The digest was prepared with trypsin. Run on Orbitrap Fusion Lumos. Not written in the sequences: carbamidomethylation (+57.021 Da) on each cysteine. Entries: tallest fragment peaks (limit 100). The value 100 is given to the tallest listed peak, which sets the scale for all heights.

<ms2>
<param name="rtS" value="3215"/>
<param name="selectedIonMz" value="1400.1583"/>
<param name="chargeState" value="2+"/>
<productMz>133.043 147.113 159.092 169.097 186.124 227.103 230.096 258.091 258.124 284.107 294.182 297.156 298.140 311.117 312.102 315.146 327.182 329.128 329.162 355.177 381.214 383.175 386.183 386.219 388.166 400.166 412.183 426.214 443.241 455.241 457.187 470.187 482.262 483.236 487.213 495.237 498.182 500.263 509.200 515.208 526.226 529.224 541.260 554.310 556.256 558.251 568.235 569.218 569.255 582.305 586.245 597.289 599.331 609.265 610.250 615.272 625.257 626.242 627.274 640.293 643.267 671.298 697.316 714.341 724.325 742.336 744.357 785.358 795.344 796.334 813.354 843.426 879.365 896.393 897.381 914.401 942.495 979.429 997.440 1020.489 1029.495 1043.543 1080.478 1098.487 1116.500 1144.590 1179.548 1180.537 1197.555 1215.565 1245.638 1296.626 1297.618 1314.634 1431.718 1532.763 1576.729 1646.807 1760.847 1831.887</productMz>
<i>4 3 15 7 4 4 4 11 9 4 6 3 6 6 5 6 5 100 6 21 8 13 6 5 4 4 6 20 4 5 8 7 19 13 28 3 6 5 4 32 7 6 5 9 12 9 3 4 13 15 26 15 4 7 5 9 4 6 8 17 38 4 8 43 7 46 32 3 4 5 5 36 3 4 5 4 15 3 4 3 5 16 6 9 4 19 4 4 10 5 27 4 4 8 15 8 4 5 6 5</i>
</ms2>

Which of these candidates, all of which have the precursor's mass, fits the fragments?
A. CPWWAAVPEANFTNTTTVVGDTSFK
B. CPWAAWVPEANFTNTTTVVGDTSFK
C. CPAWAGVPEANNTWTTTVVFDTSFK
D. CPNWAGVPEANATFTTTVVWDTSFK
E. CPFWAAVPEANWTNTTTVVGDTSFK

Answer: C
Counting the matched b and y ions gives 7 for A, 9 for B, 23 for C, 8 for D and 6 for E.

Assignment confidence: 0.99
Identified fragments:
a1	133.043
y1	147.113
immonium W	159.092
int(PA)	169.097
int(PE)	227.103
a2	230.096
b2	258.091
int(AW)	258.124
y2	294.182
int(PEA)	298.140
b3-H2O	311.117
int(WAG)	315.146
b3	329.128
int(AWA)	329.162
int(PAW)	355.177
y3	381.214
int(AWAG)	386.183
int(PEAN)	412.183
int(PAWA)	426.214
y4	482.262
int(PAWAG)	483.236
a4	487.213
b4	515.208
int(PEANN)	526.226
a5	558.251
b5-H2O	568.235
int(PAWAGV)	582.305
b5	586.245
y5	597.289
a6	615.272
b6-H2O	625.257
int(PEANNT)	627.274
b6	643.267
a7	714.341
b7-H2O	724.325
b7	742.336
y6	744.357
y7	843.426
y8	942.495
y18-H2O++	1020.489
y18++	1029.495
y9	1043.543
y10	1144.590
y11	1245.638
y12	1431.718
y13	1532.763
y14	1646.807
y15	1760.847
y16	1831.887